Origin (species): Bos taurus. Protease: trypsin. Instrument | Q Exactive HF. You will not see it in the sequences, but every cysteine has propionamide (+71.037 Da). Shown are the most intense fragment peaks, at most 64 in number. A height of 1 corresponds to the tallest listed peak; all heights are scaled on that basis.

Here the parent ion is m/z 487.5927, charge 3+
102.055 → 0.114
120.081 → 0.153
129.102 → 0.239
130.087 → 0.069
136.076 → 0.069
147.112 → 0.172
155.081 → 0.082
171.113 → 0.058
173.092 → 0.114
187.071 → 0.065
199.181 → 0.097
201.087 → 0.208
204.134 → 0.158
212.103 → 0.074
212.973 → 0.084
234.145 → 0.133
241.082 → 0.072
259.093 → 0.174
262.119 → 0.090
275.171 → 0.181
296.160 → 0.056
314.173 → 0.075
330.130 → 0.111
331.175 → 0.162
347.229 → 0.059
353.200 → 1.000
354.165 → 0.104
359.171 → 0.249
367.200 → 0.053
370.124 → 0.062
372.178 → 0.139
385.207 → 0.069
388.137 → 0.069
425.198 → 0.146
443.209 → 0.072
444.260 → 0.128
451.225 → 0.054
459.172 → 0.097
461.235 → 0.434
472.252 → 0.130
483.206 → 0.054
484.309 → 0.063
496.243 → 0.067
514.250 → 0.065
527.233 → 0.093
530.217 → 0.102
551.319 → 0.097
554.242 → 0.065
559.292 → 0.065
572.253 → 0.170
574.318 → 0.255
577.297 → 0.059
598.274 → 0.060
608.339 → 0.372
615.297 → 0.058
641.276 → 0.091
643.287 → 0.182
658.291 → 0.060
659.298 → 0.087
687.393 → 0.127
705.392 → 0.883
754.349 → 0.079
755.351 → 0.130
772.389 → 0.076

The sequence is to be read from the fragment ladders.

Precursor at m/z 487.5927 and 3+, hence neutral mass 1459.756 Da.

y ladder (C-terminus first), start = water + proton (19.018):
y1 147.112: +128.094 = K
y2 234.145: +87.033 = S
y3 347.229: +113.084 = L/I
y5 551.319: +204.090 = a gap that fits F + G (order open)
y6 608.339: +57.020 = G
y7 705.392: +97.053 = P
What is left from the last y ion to MH+: 755.37 = unidentified residues

The b ions, taken from the N-terminus, build up from a proton (1.007):
b2 201.087: +200.080 = a gap that fits A + E (order open)
b3 330.130: +129.043 = E
b4 459.172: +129.042 = E
b5 572.253: +113.081 = L/I
b6 643.287: +71.034 = A

Across the two ladders, b 643.287 to the complement of y 705.392: 113.09 = L/I

Partial sequence: [200.080]EELALPG[204.090]LSK. Mass does not tell L from I, so L stands for either.

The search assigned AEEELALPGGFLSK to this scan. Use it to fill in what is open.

200.080: AE, 200.080 by calculation
204.090: GF, 204.090 by calculation
Whole peptide: calculated 1459.756 Da, measured 1459.756.

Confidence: 99%
Fragment matches:
102.055,E immonium
120.081,F immonium
129.102,y1-H2O
130.087,y1-NH3
147.112,y1
155.081,internal PG
173.092,a2
201.087,b2
212.103,internal PGG
234.145,y2
241.082,internal EE-H2O
259.093,internal EE
262.119,internal GGF
296.160,y6-NH3++
314.173,internal ELA
330.130,b3
347.229,y3
353.200,y7++
354.165,internal EEL-H2O
359.171,internal PGGF
370.124,internal EEE-H2O
372.178,internal EEL
388.137,internal EEE
459.172,b4
472.252,internal PGGFL
551.319,y5
554.242,b5-H2O
572.253,b5
608.339,y6
615.297,a6
643.287,b6
705.392,y7